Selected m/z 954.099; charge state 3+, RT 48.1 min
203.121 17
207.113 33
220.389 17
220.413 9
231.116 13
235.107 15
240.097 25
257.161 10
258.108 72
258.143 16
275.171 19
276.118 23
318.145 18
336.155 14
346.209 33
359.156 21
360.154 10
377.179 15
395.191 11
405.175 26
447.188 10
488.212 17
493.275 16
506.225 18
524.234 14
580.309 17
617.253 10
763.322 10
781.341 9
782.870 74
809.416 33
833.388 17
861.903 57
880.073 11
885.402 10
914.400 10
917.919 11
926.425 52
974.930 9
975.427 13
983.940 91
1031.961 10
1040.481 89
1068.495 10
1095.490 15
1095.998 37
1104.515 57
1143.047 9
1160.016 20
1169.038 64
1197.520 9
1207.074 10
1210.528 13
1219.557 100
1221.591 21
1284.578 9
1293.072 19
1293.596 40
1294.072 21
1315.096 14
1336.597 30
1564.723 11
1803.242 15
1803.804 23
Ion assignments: 275.171 y2, 346.209 y3, 493.275 y4, 580.309 y5, 809.416 y7, 1068.495 y10, 1197.520 y11, 1564.723 y14, 782.870 y14^2+, 833.388 y15^2+, 861.903 y16^2+, 926.425 y17^2+, 983.940 y18^2+, 1040.481 y19^2+, 1104.515 y20^2+, 1169.038 y21^2+, 1219.557 y22^2+, 1293.072 y23^2+, 1336.597 y24^2+, 276.118 b3, 524.234 b5, 781.341 b7, 257.161 y2-18, 258.143 y2-17, 917.919 y17-17^2+, 974.930 y18-18^2+, 975.427 y18-17^2+, 1031.961 y19-17^2+, 1095.490 y20-18^2+, 1095.998 y20-17^2+, 1160.016 y21-18^2+, 258.108 b3-18, 405.175 b4-18, 506.225 b5-18, 763.322 b7-18, 207.113 SF-28 internal, 235.107 SF internal, 318.145 SFT-18 internal, 336.155 SFT internal, 359.156 TEQ internal
Suggested sequence: TSSFTEQLDEGTPNRESGDTQSFAQK
Confidence: very strong, 99%
Modifications: none | Theoretical neutral mass: 2859.2795 Da | Cleavages seen: 18 of 25 | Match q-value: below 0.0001 | Protein match: Golgin subfamily A member 4 (GOLGA4, Q13439) | Neutral mass: 2859.275 Da | Stretches of unproven order: T1-S2, P13-R15, S17-D19, T20-Q21, Q25-K26

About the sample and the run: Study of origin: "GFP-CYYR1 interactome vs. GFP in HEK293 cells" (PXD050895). The sample material stems from Homo sapiens. Sample conditions: strain: HEK293; material: cell lysate; extract: GFP-Trap affinity pull-down. The sample was digested using trypsin. Acquired on Q Exactive HF-X with HCD.